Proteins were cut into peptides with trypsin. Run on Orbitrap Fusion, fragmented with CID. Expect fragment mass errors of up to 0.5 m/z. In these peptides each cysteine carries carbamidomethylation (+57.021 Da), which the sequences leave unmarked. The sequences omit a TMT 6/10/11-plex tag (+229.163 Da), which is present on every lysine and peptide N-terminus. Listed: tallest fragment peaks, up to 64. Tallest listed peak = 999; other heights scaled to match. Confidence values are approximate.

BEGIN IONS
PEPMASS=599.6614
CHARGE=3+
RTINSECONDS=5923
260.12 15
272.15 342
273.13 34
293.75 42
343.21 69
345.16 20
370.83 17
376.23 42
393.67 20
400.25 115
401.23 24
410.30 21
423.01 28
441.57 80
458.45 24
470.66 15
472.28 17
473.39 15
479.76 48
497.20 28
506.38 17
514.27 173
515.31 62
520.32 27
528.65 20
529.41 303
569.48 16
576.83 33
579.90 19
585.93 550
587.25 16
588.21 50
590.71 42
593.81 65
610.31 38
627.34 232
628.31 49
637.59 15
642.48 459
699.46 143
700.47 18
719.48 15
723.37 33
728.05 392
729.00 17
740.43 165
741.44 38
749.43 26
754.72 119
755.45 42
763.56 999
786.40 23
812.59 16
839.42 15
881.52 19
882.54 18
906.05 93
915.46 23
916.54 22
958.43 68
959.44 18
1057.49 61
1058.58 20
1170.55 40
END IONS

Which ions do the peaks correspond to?
272.15 is y2; 343.21 is y3; 400.25 is y4; 514.27 is y5; 627.34 is y6; 740.43 is y7; 786.40 is b6; 958.43 is b8; 479.76 is b8++; 1057.49 is b9; 529.41 is b9++; 1170.55 is b10; 585.93 is b10++; 642.48 is b11++; 728.05 is b13++; 763.56 is b14++; 610.31 is y6-NH3; 723.37 is y7-NH3; 520.32 is b9-H2O++; 576.83 is b10-H2O++; 754.72 is b14-H2O++; 699.46 is b5 or b12++; 401.23 is y4 isotope; 515.31 is y5 isotope; 628.31 is y6 isotope; 741.44 is y7 isotope; 959.44 is b8 isotope; 1058.58 is b9 isotope

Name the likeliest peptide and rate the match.
* DPSGLSGDVLINGAPR (prob. 0.99)

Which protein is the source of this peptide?
Broad substrate specificity ATP-binding cassette transporter ABCG2 (ABCG2, Q9UNQ0), residues 98 to 113.

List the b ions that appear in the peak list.
b6, b8, b9, b10, b11, b13 and b14.

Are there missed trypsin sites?
Missed cleavages: none.